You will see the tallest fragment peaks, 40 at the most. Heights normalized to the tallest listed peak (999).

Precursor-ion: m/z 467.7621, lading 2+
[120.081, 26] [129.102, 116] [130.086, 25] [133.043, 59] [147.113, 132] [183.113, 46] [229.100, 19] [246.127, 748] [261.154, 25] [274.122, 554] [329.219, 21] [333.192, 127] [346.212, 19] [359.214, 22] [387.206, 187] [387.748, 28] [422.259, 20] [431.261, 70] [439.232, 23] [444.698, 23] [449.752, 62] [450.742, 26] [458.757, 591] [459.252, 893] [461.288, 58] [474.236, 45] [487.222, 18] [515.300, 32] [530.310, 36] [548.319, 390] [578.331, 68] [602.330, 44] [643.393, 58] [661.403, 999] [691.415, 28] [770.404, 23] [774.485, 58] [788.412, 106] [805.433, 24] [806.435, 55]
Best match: C(+57.02)LLSKWK
ID confidence: 99%
Chemical formula: C43H71N11O10S
Share of listed intensity explained: 91%
Cleavages seen: 6 of 6
Observed mass: 933.510 Da
Order not shown by the fragments: none
Annotated peaks:
147.113,y1
333.192,y2
461.288,y3
548.319,y4
661.403,y5
774.485,y6
387.748,y6^2+
274.122,b2
387.206,b3
474.236,b4
602.330,b5
788.412,b6
129.102,y1-18
130.086,y1-17
530.310,y4-18
643.393,y5-18
770.404,b6-18
133.043,a1
246.127,a2
359.214,a3
458.757,prec-18^2+
459.252,prec-17^2+
329.219,internal LSK
515.300,internal LSKW

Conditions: The sample: run type: standard. Precursor fragmentation: HCD. The sample consists of synthetic peptides.